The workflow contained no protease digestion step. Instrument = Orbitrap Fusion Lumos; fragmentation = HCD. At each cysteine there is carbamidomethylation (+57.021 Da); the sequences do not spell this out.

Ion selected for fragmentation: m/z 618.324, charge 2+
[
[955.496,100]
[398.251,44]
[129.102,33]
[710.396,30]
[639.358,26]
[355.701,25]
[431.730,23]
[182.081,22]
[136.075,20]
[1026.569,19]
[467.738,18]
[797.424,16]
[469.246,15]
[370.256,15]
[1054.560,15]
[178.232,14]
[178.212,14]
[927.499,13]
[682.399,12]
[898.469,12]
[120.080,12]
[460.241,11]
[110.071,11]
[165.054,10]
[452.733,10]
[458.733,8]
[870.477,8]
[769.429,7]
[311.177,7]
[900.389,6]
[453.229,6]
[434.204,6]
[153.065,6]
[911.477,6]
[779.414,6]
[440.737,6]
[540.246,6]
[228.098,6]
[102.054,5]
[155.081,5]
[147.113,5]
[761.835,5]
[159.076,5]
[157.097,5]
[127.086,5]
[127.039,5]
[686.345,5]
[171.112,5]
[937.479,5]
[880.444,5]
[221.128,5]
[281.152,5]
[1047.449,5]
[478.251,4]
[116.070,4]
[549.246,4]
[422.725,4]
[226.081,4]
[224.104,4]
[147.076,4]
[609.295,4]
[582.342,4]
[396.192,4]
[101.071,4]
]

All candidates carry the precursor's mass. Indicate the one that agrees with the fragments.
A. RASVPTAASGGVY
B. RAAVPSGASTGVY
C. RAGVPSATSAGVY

B
Matched ions (b and y): 6 for A, 13 for B and 7 for C.

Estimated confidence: 0.99
Peak identities: 129.102 [internal GV-CO]; 136.075 [imm(Y)]; 157.097 [internal GV]; 159.076 [internal AS]; 171.112 [internal AV]; 182.081 [y1]; 281.152 [y2]; 311.177 [b7-H2O²⁺]; 355.701 [b8²⁺]; 370.256 [a4]; 398.251 [b4]; 440.737 [b10-H2O²⁺]; 469.246 [b11-H2O²⁺]; 478.251 [b11²⁺]; 582.342 [b6]; 639.358 [b7]; 682.399 [a8]; 710.396 [b8]; 769.429 [a9]; 779.414 [b9-H2O]; 797.424 [b9]; 870.477 [a10]; 898.469 [b10]; 927.499 [a11]; 937.479 [y10]; 955.496 [b11]; 1026.569 [a12]; 1054.560 [b12]